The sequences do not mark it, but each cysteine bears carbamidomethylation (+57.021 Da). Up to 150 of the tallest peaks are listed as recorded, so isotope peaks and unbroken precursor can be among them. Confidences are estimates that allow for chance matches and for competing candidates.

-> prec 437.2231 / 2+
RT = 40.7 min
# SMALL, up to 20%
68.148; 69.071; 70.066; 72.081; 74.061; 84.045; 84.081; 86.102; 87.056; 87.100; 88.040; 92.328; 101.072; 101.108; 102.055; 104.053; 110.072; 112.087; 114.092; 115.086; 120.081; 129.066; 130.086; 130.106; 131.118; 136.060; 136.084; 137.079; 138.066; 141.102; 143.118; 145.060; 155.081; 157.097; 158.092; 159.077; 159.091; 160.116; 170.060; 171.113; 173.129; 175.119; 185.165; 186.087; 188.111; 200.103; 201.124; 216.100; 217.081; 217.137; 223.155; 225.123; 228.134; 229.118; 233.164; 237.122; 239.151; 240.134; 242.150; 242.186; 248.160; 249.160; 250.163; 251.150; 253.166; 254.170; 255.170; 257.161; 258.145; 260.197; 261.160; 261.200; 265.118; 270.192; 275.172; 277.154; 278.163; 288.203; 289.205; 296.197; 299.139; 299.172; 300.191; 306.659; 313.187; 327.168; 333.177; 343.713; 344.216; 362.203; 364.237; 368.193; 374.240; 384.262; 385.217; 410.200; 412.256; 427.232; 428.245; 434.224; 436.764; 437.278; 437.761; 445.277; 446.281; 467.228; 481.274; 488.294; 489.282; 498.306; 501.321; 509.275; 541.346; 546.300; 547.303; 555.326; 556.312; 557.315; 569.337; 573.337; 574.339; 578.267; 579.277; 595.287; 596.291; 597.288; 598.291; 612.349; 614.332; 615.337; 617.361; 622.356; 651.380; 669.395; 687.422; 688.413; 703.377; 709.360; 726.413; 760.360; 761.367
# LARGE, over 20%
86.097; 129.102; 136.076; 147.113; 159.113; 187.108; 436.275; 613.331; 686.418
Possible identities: {"LYYTDAK": "98%"}
Theoretical neutral mass: 872.4280 Da; Precursor mass error: +4.2 ppm; Bonds covered: 4 of 6; Taxon: Mus musculus; Measured neutral mass: 872.432 Da
Peak labels: 74.061 = Imm-T, 84.081 = Imm-K-NH3, 86.097 = Imm-L/I, 87.100 = Imm-L/I+i, 88.040 = Imm-D, 101.108 = Imm-K, 129.102 = y1-H2O, 130.086 = y1-NH3, 130.106 = y1-H2O+i, 136.076 = Imm-Y, 137.079 = Imm-Y+i, 147.113 = y1, 201.124 = y2-NH3, 249.160 = a2, 250.163 = a2+i, 277.154 = b2, 333.177 = y3, 434.224 = y4, 579.277 = y5-H2O, 597.288 = y5, 598.291 = y5+i
Likely also present: SVLQAVQK (2+), giving 187.108 = b2, 275.172 = y2, 300.191 = b3, 374.240 = y3, 445.277 = y4, 573.337 = y5, 686.418 = y6, 726.413 = b7

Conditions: Taxonomy: Mus musculus. Sample details: strain: 4T1; tumor type: breast cancer; extract: membrane-enriched fraction. Digestion was done with trypsin. Instrument: Q Exactive, HCD.